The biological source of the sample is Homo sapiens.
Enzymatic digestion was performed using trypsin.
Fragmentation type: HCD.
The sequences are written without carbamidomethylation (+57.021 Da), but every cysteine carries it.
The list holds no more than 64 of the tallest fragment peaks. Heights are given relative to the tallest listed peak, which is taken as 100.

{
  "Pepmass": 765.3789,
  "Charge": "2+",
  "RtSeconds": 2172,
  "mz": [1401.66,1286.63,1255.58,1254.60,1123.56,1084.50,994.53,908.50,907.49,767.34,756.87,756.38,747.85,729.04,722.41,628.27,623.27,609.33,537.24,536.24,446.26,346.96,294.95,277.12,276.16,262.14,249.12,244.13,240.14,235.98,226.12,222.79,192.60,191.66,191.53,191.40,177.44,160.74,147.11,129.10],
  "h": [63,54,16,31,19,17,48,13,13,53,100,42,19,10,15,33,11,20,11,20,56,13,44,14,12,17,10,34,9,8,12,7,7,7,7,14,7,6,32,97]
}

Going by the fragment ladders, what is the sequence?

Precursor (2+) at m/z 765.3789: neutral mass 1528.743 Da.

y ions, from the C-terminus, starting at water plus a proton (19.018):
y1 147.11: +128.09 = K
y2 276.16: +129.05 = E
y4 446.26: +170.10 = a gap consistent with A + V, or G + L/I
y5 609.33: +163.07 = Y
y6 722.41: +113.08 = L/I
y8 907.49: +185.08 = a gap consistent with A + N, or G + Q
y9 994.53: +87.04 = S
y10 1123.56: +129.03 = E
y11 1286.63: +163.07 = Y
y12 1401.66: +115.03 = D
How far from the last y ion to MH+? 128.09 = K

b series read N-terminus first; origin at a proton (1.007):
b2 244.13: +243.12 = a gap consistent with D + K, or R + S
b4 536.24: +292.11 = a gap consistent with E + Y
b5 623.27: +87.03 = S
b? 1084.50: +461.23 = unidentified residues
b? 1254.60: +170.10 = a gap consistent with A + V, or G + L/I
Step from the final b ion to the whole peptide (MH+ - H2O): 257.14 = a gap consistent with E + K, or R + T

So far the sequence reads KDYES[185.08 Da]LY[170.10 Da]EK, with masses in place of the unread parts. Mass does not tell L from I, so L stands for either.

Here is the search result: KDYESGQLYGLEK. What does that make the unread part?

GQ weighs 185.080, for the gap of 185.08.
GL weighs 170.106, for the gap of 170.10.
Calculated mass 1528.741 Da; observed 1528.743 Da.

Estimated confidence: 0.99
Ions assigned: y1-H2O+ 129.10; y1+ 147.11; b2-H2O+ 226.12; b2+ 244.13; y2+ 276.16; y4+ 446.26; b4+ 536.24; y5+ 609.33; b5+ 623.27; y6+ 722.41; precursor-H2O++ 756.38; precursor-NH3++ 756.87; y8+ 907.49; y8+ 13C 908.50; y9+ 994.53; b9+ 1084.50; y10+ 1123.56; b11+ 1254.60; y11+ 1286.63; y12+ 1401.66